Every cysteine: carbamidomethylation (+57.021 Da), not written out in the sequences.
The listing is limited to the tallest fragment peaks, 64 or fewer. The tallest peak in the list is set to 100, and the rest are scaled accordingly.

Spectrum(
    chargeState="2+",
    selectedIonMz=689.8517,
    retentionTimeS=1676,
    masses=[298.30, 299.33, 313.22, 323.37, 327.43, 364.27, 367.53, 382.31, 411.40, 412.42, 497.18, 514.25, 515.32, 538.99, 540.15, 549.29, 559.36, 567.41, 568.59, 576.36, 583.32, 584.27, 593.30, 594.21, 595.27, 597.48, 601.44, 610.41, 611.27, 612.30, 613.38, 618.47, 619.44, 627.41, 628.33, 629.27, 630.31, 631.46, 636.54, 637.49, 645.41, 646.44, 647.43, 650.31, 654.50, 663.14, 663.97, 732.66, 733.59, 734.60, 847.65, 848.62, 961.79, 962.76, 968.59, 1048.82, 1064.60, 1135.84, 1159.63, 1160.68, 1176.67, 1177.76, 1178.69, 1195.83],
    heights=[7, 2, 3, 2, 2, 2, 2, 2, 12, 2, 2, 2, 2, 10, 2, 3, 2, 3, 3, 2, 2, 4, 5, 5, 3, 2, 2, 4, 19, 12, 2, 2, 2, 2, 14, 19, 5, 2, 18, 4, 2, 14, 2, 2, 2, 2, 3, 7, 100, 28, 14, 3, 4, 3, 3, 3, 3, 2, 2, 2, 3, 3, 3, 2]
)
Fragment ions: y2 +IR[Label:13C(6)15N(4)] = 298.30, y3 +L = 411.40, y5 +PQ = 636.54, y6 +P = 733.59, y6^2 = 367.53, y7 +N = 847.65, y8 +N = 961.79, y9 +S = 1048.82, b6 = 646.44, b9 +PPQ = 968.59, b3-H2O = 313.22, b5-H2O = 514.25, b6-H2O = 628.33, b6-NH3 = 629.27, b10-NH3 = 1064.60, b11-H2O = 1176.67, b11-NH3 = 1177.76, y3 13C = 412.42, b6-NH3 13C = 630.31, y5 13C = 637.49, b6 13C = 647.43, y6 13C = 734.60, y7 13C = 848.62, y8 13C = 962.76
Peptide call: ENSSNNPPQLIR[Label:13C(6)15N(4)] (0.99)
Calculated monoisotopic mass: 1377.6876 Da; Mass error: +0.9 ppm; Bonds covered: 7 of 11; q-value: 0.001; Measured neutral mass: 1377.689 Da

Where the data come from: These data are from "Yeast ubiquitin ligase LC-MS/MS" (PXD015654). Organism(s): Saccharomyces cerevisiae. Conditions of this sample: material: cells; medium: synthetic complete medium (SILAC light/heavy); time: early logarithmic phase. Digested with trypsin. Spectra were acquired by CID fragmentation; the instrument was LTQ Orbitrap Velos. MS2 resolution: low (0.5 m/z tolerance).